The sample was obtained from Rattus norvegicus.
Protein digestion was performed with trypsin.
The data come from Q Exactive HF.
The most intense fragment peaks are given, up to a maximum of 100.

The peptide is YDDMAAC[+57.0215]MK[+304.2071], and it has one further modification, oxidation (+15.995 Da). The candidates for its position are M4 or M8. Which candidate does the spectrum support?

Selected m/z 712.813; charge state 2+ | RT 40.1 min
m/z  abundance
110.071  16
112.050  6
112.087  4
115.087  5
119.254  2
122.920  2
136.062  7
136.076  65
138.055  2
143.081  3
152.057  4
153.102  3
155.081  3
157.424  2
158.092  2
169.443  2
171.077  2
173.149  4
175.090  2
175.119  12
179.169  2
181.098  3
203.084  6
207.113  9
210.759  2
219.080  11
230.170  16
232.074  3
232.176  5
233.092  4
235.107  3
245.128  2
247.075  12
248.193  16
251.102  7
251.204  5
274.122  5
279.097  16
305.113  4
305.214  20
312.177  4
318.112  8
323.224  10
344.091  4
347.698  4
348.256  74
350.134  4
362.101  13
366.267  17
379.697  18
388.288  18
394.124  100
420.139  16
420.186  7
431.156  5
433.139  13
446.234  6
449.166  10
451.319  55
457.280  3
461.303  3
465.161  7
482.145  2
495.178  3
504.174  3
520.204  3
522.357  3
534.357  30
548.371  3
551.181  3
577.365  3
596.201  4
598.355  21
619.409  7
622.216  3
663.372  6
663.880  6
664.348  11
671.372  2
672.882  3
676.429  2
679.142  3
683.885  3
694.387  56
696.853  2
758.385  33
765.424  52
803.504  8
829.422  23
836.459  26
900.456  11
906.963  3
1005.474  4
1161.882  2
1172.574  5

A modification at M8 accounts for y2 at 598.355, y3 at 758.385 and y4 at 829.422, whereas one at M4 does not. Modification site M8, peptide YDDMAAC[+57.0215]M[+15.9949]K[+304.2071].

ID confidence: near certain, 99%
Identified fragments: imm. Y = 136.076, a2 = 251.102, internal MAA = 274.122, b2 = 279.097, tag ion = 305.214, internal DMA = 318.112, internal DDM = 362.101, b3 = 394.124, internal DDMA = 433.139, y1 = 451.319, y2-64 = 534.357, b5 = 596.201, y2 = 598.355, y3-64 = 694.387, y3 = 758.385, y4-64 = 765.424, y4 = 829.422, y5-64 = 836.459, y5 = 900.456